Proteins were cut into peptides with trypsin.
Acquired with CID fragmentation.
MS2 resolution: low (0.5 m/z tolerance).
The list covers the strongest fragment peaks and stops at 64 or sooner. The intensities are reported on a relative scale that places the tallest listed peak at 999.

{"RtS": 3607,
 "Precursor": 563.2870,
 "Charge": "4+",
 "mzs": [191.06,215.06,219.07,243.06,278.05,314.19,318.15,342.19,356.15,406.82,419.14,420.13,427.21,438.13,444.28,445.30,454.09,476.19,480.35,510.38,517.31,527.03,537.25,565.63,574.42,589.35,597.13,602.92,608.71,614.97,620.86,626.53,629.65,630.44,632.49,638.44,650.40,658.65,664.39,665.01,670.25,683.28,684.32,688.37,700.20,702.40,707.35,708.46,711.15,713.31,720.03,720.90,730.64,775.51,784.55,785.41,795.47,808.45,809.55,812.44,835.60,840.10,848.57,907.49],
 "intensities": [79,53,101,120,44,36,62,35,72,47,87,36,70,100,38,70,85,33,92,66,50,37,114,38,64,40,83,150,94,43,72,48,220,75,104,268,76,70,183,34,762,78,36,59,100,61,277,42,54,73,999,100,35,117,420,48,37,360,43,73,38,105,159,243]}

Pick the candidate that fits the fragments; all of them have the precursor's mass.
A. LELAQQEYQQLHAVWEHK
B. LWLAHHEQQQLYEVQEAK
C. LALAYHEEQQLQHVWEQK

LELAQQEYQQLHAVWEHK, choice A. b and y ions matched: 19 for A, 6 for B and 3 for C.

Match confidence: 99%
Ions assigned:
215.06 → a(2)
243.06 → b(2)
356.15 → b(3)
427.21 → b(4)
480.35 → y(11) 3+
537.25 → b(5)-H2O
574.42 → y(9) 2+
608.71 → y(14) 3+
632.49 → y(15) 3+
638.44 → y(10) 2+
670.25 → y(16) 3+
683.28 → b(6)
684.32 → b(6) isotope
720.03 → y(11) 2+
775.51 → y(12)-H2O 2+
784.55 → y(12) 2+
812.44 → b(7)
848.57 → y(13) 2+